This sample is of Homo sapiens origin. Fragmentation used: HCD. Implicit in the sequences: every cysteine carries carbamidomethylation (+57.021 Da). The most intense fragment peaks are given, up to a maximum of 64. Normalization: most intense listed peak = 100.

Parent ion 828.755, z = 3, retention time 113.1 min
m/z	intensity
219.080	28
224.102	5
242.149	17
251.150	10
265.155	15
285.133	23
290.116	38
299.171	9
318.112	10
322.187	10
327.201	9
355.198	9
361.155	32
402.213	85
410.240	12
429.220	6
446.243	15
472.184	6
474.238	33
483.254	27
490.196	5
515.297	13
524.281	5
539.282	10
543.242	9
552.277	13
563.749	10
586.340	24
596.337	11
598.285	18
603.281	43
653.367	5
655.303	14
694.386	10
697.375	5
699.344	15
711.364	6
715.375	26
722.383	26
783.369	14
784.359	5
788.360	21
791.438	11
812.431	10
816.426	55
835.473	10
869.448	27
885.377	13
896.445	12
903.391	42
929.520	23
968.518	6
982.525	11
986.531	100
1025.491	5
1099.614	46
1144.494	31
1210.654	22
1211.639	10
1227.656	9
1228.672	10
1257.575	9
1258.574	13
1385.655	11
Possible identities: {"AM(ox)AALEGQDPSGLQLGLTEALHFV": "99%"}
Elemental formula: C109H174N28O36S | Theoretical neutral mass: 2483.2366 Da | Protein's organism: Homo sapiens | Observed mass: 2483.243 Da | Stretches of unproven order: A1-M2, G7-Q8, P10-G12, F23-V24
Peak identities:
219.080	28	b2
224.102	5	n/a
242.149	17	LQ internal
251.150	10	LH internal
265.155	15	y2
285.133	23	HF internal
290.116	38	b3
299.171	9	GLQ internal
318.112	10	n/a
322.187	10	ALH internal
327.201	9	n/a
355.198	9	PSGL internal
361.155	32	b4
402.213	85	y3
410.240	12	b5-CH4SO
429.220	6	n/a
446.243	15	a5
472.184	6	n/a
474.238	33	b5
483.254	27	PSGLQ internal
490.196	5	n/a
515.297	13	y4
524.281	5	n/a
539.282	10	b6-CH4SO
543.242	9	n/a
552.277	13	n/a
563.749	10	n/a
586.340	24	y5
596.337	11	PSGLQL internal
598.285	18	n/a
603.281	43	b6
653.367	5	n/a
655.303	14	n/a
694.386	10	n/a
697.375	5	n/a
699.344	15	n/a
711.364	6	n/a
715.375	26	y6
722.383	26	n/a
783.369	14	n/a
784.359	5	n/a
788.360	21	b8
791.438	11	y15(2+)
812.431	10	n/a
816.426	55	y7
835.473	10	n/a
869.448	27	n/a
885.377	13	b9-H2O
896.445	12	n/a
903.391	42	b9
929.520	23	y8
968.518	6	y9-H2O
982.525	11	n/a
986.531	100	y9
1025.491	5	n/a
1099.614	46	y10
1144.494	31	b12
1210.654	22	y11-NH3
1211.639	10	n/a
1227.656	9	n/a
1228.672	10	n/a
1257.575	9	b13
1258.574	13	b13 M+1
1385.655	11	n/a